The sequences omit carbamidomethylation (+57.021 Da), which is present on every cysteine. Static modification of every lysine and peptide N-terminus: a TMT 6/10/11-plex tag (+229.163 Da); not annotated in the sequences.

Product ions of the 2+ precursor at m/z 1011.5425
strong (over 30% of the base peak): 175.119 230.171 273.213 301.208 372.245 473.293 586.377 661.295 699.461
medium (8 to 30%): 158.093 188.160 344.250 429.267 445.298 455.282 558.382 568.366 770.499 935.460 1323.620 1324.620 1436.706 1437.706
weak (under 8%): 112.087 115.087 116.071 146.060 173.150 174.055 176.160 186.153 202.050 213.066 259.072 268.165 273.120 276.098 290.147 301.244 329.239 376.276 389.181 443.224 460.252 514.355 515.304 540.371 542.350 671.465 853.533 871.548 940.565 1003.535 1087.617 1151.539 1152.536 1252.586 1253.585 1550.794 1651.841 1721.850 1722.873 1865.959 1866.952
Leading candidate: AATIIATSEGSLW[Dioxidation]GLDR - 90%
Modifications: dioxidation on W13
Explained intensity: 86%
Cleavages seen: 11 of 16
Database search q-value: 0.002
Organism: Mus musculus
Measured neutral mass: 2021.070 Da
Residues the ladder does not order: S8-E9, G10-W13, G14-L15
Fragment ions: 112.087 imm. R-NH3, 158.093 y1-NH3, 175.119 y1, 230.171 whole tag, 273.120 y2-NH3, 273.213 a1, 276.098 internal W[Dioxidation]G, 290.147 y2, 301.208 b1, 344.250 a2, 372.245 b2, 389.181 internal LW[Dioxidation]G, 443.224 y4-NH3, 445.298 a3, 455.282 b3-H2O, 460.252 y4, 473.293 b3, 558.382 a4, 568.366 b4-H2O, 586.377 b4, 661.295 y5-NH3, 671.465 a5, 699.461 b5, 770.499 b6, 853.533 b7-H2O, 871.548 b7, 935.460 y8, 940.565 b8-H2O, 1087.617 b9, 1151.539 y10, 1152.536 y10 M+1, 1252.586 y11, 1253.585 y11 M+1, 1323.620 y12, 1324.620 y12 M+1, 1436.706 y13, 1437.706 y13 M+1

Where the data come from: Biological source: Mus musculus. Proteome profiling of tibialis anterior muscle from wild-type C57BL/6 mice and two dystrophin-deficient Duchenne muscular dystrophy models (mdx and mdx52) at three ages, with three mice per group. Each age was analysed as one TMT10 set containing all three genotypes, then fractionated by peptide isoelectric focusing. Experimental condition: strain: C57BL/6 background; material: tibialis anterior muscle; health: mixed: healthy and Duchenne muscular dystrophy models; time: 80 weeks of age; multiplexed genotypes: wild type, mdx, mdx52 (3 mice each); fraction: IEF fraction 41. Protease: trypsin. Fragmentation: HCD; instrument: Q Exactive.